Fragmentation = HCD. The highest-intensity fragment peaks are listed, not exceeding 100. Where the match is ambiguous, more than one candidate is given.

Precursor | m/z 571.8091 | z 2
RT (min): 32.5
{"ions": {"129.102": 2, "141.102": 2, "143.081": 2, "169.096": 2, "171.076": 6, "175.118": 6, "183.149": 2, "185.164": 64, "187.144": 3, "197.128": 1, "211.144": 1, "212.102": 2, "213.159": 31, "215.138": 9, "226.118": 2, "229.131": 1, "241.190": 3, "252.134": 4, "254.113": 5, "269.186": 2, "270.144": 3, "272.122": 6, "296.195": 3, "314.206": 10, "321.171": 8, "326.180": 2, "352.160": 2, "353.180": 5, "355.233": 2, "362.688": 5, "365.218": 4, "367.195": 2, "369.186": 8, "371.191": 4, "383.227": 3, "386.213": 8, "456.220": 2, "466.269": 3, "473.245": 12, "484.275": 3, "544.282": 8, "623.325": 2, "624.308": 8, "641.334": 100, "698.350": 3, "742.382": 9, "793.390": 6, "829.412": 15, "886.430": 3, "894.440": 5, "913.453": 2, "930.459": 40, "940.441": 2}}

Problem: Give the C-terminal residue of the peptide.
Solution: Arginine, R.

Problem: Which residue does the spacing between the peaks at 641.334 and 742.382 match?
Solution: The interval measures 101.048 and matches threonine (T), residue mass 101.048.

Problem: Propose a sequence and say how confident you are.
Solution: VITSTPASPNR
Probability: 99%

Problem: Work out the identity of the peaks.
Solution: 141.10 = internal-PA-CO, 169.10 = internal-PA, 175.12 = y1, 185.16 = a2, 187.14 = internal-IT-CO, 197.13 = internal-IT-H2O, 212.10 = internal-PN, 213.16 = b2, 215.14 = internal-IT, 252.13 = internal-TPA-H2O, 270.14 = internal-TPA, 296.20 = b3-H2O, 314.21 = b3, 321.17 = y6²⁺, 353.18 = internal-PASP, 362.69 = y7-H2O²⁺, 369.19 = y3-NH3, 383.23 = b4-H2O, 386.21 = y3, 456.22 = y4-NH3, 473.25 = y4, 484.28 = b5-H2O, 544.28 = y5, 623.33 = y6-H2O, 624.31 = y6-NH3, 641.33 = y6, 742.38 = y7, 829.41 = y8, 930.46 = y9

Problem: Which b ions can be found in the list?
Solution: b2 and b3.

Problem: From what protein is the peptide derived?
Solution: Guanine nucleotide exchange factor for Rab-3A (RAB3IL1, Q8TBN0), residues 161 to 171.

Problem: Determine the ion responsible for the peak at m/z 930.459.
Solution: The peak at m/z 930.459 belongs to y9, i.e. the last 9 residues (TSTPASPNR), charge 1+.

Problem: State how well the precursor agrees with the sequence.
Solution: From the calculated m/z, 571.8118, an error of -4.8 ppm follows.